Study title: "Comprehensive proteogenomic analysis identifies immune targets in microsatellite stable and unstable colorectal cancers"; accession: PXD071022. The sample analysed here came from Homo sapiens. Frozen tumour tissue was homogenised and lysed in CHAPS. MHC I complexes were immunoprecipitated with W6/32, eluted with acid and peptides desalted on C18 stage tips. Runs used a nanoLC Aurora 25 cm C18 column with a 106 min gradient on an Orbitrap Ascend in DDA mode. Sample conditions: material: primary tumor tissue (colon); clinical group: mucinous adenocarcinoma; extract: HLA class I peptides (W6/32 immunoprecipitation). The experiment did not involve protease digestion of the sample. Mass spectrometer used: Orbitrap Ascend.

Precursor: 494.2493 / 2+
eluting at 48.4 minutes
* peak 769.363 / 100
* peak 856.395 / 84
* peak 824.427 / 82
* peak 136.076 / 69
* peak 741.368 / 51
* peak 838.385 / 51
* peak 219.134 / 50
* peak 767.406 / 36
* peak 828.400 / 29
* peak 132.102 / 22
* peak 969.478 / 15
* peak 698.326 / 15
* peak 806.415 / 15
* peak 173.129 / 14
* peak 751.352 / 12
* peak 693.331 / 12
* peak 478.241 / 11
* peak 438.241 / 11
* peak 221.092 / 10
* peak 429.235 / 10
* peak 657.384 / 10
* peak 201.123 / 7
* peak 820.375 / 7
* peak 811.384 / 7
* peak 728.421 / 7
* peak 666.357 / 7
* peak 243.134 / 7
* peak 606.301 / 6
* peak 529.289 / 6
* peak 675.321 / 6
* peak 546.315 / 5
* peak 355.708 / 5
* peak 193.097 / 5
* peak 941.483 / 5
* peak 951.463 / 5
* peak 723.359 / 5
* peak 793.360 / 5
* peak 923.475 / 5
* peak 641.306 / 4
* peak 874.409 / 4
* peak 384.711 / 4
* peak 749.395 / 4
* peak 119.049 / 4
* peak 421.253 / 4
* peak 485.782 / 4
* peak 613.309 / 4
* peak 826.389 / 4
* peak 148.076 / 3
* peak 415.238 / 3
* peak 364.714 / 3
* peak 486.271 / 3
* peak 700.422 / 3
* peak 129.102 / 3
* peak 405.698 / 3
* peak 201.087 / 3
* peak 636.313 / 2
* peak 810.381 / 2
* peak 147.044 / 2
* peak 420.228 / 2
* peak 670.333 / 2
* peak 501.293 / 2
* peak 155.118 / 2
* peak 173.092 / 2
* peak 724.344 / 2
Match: YGTRYGASL
Assignment confidence: 0.99
Alternatives: -
Modified residues: none
Chemical formula: C44H66N12O14
Theoretical neutral mass: 986.4821 Da
Precursor error: +1.9 ppm
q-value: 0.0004
Ions assigned: 132.102 y1; 219.134 y2; 666.357 y6; 767.406 y7; 824.427 y8; 221.092 b2; 478.241 b4; 641.306 b5; 698.326 b6; 769.363 b7; 856.395 b8; 201.123 y2-H2O; 749.395 y7-H2O; 806.415 y8-H2O; 751.352 b7-H2O; 838.385 b8-H2O; 193.097 a2; 613.309 a5; 670.333 a6; 741.368 a7; 828.400 a8; 136.076 Imm-Y